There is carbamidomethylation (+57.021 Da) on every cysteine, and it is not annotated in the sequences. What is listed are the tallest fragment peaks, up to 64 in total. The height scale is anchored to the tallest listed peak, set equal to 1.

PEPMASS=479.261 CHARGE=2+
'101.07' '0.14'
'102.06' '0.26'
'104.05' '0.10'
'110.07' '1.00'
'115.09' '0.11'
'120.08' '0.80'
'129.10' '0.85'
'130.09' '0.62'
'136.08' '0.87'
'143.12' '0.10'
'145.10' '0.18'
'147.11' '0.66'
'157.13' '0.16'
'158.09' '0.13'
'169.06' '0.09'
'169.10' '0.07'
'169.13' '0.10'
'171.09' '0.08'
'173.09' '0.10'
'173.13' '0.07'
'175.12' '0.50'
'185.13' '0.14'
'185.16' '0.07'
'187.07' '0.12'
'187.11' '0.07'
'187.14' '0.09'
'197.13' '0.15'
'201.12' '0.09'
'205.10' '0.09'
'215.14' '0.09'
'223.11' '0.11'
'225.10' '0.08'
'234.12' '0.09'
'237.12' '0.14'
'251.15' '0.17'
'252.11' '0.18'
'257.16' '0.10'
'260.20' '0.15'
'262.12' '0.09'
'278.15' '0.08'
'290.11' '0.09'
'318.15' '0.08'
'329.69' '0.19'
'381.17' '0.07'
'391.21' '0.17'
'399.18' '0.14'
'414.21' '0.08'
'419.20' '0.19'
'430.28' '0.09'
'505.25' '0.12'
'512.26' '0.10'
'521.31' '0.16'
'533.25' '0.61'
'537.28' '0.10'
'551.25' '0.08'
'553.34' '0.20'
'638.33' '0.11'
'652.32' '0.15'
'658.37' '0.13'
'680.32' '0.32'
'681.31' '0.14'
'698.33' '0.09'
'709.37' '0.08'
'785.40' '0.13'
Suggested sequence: EGLHNFLK, probability 99%
Formula: C44H68N12O12; Theoretical neutral mass: 956.5080 Da; Backbone bonds with an ion: 6 of 7; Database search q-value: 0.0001; Neutral mass: 956.507 Da; Order not fixed by the main ion series: E1-G2
Ions assigned:
110.07  imm H
129.10  y1-H2O
120.08  imm F
147.11  y1
130.09  y1-NH3
533.25  b5-H2O
680.32  b6-H2O
102.06  a1
419.20  b4-H2O
329.69  y5^2
252.11  int(HN)
251.15  int(LH)
521.31  y4
260.20  y2
399.18  int(HNF)
658.37  y5
187.07  b2
512.26  int(LHNF)
234.12  int(NF-CO)
698.33  b6
169.06  b2-H2O
262.12  int(NF)
551.25  b5

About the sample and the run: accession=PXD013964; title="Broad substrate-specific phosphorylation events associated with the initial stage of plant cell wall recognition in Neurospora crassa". organism=Neurospora crassa. Conditions of this sample: strain: FGSC 2489; genotype: wild type; medium: Vogel's salts, pre-grown on 2% sucrose; treatment: glucomannodextrins; dose: 2 mM; time: 2 minute. Proteolysis was carried out with trypsin. Acquired on Q Exactive.